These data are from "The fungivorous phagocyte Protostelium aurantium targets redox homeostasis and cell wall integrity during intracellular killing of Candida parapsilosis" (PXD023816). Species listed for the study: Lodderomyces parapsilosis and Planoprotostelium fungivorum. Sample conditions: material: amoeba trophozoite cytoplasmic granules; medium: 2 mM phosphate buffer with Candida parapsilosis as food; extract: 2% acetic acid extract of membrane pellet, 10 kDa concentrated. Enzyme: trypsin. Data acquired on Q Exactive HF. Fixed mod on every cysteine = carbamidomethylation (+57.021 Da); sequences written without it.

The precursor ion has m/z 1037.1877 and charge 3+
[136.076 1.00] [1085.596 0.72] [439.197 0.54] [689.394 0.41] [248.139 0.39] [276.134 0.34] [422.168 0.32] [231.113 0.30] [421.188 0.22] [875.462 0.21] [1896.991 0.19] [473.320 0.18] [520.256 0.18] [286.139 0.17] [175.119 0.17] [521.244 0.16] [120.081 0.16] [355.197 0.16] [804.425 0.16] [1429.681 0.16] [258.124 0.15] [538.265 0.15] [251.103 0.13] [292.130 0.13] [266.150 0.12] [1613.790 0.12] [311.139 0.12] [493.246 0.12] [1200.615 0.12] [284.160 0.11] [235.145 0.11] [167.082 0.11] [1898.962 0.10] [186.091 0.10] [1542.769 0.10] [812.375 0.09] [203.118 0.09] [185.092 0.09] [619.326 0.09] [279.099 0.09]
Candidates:
1) QFYVVGLDYQPSVALNDDPIADSEGLKR, probability 99%
Share of listed intensity explained: 89%
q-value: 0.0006
Source protein: X8 domain-containing protein (PROFUN_12155, A0A2P6N8B9)
Position in protein: 34-61
Organism: Planoprotostelium fungivorum
Measured neutral mass: 3108.541 Da
Stretches of unproven order: Q1-F2, V5-Q10, P11-V13, N16-D17, P19-I20, S23-E24, G25-K27
Fragment ions:
[136.076 1.00](immonium Y) [1085.596 0.72](y10) [439.197 0.54](b3) [689.394 0.41](y6) [248.139 0.39](a2) [276.134 0.34](b2) [422.168 0.32](b3-NH3) [231.113 0.30](none) [421.188 0.22](b3-H2O) [875.462 0.21](y8) [1896.991 0.19](y18) [473.320 0.18](y4) [520.256 0.18](b4-H2O) [286.139 0.17](internal GLD) [175.119 0.17](y1) [521.244 0.16](b4-NH3) [120.081 0.16](immonium F) [355.197 0.16](internal PSVA) [804.425 0.16](y7) [1429.681 0.16](y13) [258.124 0.15](b2-H2O) [538.265 0.15](b4) [251.103 0.13](internal DY-CO) [292.130 0.13](internal YQ) [266.150 0.12](internal PSV-H2O) [1613.790 0.12](y15) [311.139 0.12](internal FY) [493.246 0.12](none) [1200.615 0.12](y11) [284.160 0.11](internal PSV) [235.145 0.11](none) [167.082 0.11](internal PS-H2O) [1898.962 0.10](none) [186.091 0.10](none) [1542.769 0.10](y14) [812.375 0.09](none) [203.118 0.09](none) [185.092 0.09](internal PS) [619.326 0.09](b5-H2O) [279.099 0.09](internal DY)